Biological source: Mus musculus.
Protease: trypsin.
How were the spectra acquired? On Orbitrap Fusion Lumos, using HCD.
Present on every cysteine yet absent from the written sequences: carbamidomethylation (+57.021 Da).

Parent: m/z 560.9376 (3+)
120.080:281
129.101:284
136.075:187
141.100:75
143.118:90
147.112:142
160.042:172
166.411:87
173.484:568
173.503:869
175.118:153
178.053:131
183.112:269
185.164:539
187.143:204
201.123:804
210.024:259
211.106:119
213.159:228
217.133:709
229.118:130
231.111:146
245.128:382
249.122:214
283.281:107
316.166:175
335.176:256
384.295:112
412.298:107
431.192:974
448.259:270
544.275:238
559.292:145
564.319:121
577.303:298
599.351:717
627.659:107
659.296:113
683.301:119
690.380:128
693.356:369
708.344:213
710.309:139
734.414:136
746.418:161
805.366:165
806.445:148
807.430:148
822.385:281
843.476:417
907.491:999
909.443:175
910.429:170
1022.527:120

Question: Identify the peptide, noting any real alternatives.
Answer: EVPFADLSNMEIGMK (high, 99%)

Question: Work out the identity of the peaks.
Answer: internal PFAD at 431.192 | a2 at 201.123 | y5 at 577.303 | y1-H2O at 129.101 | y7 at 822.385 | imm F at 120.080 | y4 at 448.259 | y3 at 335.176 | b5 at 544.275 | y6 at 708.344 | internal PFA at 316.166 | y7-NH3 at 805.366 | y5-H2O at 559.292 | y1 at 147.112 | b2 at 229.118 | b2-H2O at 211.106 | b6 at 659.296

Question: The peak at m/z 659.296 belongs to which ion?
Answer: m/z 659.296 = b6; the first 6 residues (EVPFAD), charge 1+.

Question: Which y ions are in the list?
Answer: y1, y3, y4, y5, y6 and y7.